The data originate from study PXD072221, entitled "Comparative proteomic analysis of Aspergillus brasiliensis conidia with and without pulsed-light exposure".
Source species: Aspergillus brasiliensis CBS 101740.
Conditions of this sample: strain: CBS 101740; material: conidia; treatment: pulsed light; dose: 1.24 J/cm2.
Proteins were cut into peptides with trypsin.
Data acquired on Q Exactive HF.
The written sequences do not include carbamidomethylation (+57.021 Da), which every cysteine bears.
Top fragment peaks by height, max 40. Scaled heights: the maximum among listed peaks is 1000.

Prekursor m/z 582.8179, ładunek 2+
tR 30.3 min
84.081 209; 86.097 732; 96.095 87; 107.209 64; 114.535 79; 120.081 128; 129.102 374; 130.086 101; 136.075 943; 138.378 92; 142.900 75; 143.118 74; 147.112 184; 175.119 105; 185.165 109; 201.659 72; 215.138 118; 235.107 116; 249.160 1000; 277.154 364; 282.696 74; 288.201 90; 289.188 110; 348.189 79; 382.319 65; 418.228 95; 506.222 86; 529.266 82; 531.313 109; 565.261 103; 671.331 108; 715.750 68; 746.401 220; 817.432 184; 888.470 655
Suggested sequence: LYAASQIEAAK
How sure: very strong, 99%
Next best: none
Chemical formula: C52H85N13O17
Monoisotopic mass: 1163.6186 Da
Matched intensity: 77%
Cleavages seen: 7 of 10
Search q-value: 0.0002
Protein match: 6,7-dimethyl-8-ribityllumazine synthase (ASPBRDRAFT_197475, A0A1L9UGJ8)
Position in protein: 73-83
Precursor neutral mass: 1163.621 Da
Order not shown by the fragments: L1-Y2, S5-Q6
Assignments: 147.112 [y1], 289.188 [y3], 418.228 [y4], 531.313 [y5], 746.401 [y7], 817.432 [y8], 888.470 [y9], 277.154 [b2], 348.189 [b3], 129.102 [y1-H2O], 130.086 [y1-NH3], 249.160 [a2], 235.107 [YA internal], 84.081 [imm K-NH3], 86.097 [imm L/I], 136.075 [imm Y]